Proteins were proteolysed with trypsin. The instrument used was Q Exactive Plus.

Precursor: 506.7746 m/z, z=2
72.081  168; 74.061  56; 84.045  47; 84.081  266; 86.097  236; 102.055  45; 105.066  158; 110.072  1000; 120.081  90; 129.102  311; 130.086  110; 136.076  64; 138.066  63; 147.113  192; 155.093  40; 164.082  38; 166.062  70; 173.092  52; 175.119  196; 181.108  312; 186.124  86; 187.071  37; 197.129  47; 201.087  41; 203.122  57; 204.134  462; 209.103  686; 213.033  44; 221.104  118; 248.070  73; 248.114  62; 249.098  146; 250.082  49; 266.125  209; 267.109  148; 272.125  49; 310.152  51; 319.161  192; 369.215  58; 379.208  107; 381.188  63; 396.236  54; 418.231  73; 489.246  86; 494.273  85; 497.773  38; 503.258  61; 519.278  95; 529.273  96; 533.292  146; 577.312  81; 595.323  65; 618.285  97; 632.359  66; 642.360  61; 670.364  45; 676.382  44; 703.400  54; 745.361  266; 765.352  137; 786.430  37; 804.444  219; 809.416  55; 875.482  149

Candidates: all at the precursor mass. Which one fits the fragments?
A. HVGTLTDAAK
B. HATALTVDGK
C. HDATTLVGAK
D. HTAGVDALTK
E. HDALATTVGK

B; HATALTVDGK.

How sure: confident, 99%
Labelled peaks:
110.072	imm H
209.103	b2
204.134	y2
181.108	a2
129.102	y1-H2O
84.081	imm K-NH3
86.097	imm L/I
804.444	y8
147.113	y1
319.161	y3
72.081	imm V
875.482	y9
130.086	y1-NH3
519.278	y5
186.124	y2-H2O
494.273	b5
577.312	b6-H2O
418.231	y4
632.359	y6
595.323	b6
381.188	b4
74.061	imm T
809.416	b8
703.400	y7
173.092	internal AT
310.152	b3
272.125	internal VDG
676.382	b7-H2O
497.773	precursor-H2O^2
786.430	y8-H2O